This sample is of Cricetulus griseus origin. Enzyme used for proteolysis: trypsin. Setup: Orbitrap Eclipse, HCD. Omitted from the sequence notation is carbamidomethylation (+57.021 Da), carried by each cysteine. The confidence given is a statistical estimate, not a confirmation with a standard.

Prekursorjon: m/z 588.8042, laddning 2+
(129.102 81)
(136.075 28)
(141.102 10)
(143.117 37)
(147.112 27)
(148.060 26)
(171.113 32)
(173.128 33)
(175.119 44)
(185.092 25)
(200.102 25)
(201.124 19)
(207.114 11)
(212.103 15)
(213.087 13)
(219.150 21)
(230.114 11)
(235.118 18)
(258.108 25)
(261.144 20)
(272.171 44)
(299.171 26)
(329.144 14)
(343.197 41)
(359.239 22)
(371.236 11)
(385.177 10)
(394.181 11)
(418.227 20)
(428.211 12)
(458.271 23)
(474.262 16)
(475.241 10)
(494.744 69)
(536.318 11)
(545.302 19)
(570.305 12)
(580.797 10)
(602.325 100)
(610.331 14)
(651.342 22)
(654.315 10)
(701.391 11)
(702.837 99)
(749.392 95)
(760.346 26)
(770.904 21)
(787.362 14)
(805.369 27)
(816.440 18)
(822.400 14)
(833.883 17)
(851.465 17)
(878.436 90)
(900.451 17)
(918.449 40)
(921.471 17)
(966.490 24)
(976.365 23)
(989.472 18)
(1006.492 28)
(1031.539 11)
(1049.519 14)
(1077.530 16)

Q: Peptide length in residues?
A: A total of 11 residues.

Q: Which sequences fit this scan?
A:
- VAQEFGSSVPR (0.99)

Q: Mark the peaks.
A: 143.117 is a2, 171.113 is b2, 175.119 is y1, 272.171 is y2, 299.171 is b3, 329.144 is internal AQE, 371.236 is y3, 428.211 is b4, 458.271 is y4, 494.744 is y9-H2O^2, 545.302 is y5, 602.325 is y6, 749.392 is y7, 878.436 is y8, 989.472 is y9-NH3, 1006.492 is y9, 1077.530 is y10

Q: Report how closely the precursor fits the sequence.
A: The error is +0.3 ppm, given a calculated m/z of 588.8040.

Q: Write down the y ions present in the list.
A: y1, y2, y3, y4, y5, y6, y7, y8, y9 and y10.